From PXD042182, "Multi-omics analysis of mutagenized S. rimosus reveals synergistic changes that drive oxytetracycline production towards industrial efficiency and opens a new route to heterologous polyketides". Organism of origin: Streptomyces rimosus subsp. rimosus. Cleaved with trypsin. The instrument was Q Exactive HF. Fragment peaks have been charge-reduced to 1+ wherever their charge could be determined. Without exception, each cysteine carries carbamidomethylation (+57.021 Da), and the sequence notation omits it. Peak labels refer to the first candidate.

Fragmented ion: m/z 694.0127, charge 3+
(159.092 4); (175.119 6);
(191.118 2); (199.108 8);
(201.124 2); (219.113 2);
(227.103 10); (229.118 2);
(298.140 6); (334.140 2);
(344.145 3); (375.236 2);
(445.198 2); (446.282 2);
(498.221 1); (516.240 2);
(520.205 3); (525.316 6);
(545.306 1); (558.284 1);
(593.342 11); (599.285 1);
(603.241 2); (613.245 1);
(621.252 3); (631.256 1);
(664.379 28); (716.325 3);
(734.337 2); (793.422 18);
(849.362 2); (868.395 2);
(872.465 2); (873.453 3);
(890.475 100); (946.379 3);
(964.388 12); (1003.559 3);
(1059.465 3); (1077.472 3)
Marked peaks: 175.119 (y(1)), 375.236 (y(3)), 593.342 (y(5)), 664.379 (y(6)), 793.422 (y(7)), 890.475 (y(8)), 1003.559 (y(9)), 219.113 (b(2)), 334.140 (b(3)), 520.205 (b(5)), 621.252 (b(6)), 734.337 (b(7)), 849.362 (b(8)), 964.388 (b(9)), 1077.472 (b(10)), 872.465 (y(8)-H2O), 873.453 (y(8)-NH3), 603.241 (b(6)-H2O), 716.325 (b(7)-H2O), 946.379 (b(9)-H2O), 1059.465 (b(10)-H2O), 191.118 (a(2)), 199.108 (internal-PE-CO), 201.124 (internal-TV), 227.103 (internal-PE), 229.118 (internal-LD), 298.140 (internal-PEA), 344.145 (internal-LDD)
Potential peptides: {"FADGETLDDLLPEAFATVR": "99%"}
Formula: C93H142N22O32 | Monoisotopic mass: 2079.0161 Da | Precursor error: +0.1 ppm | From protein: Protein translocase subunit SecA (secA, A0ABY3Z7G9) | Location: 52-70 | Taxon: Streptomyces rimosus | Stretches of unproven order: F1-A2, G4-E5, F15-A16, T17-V18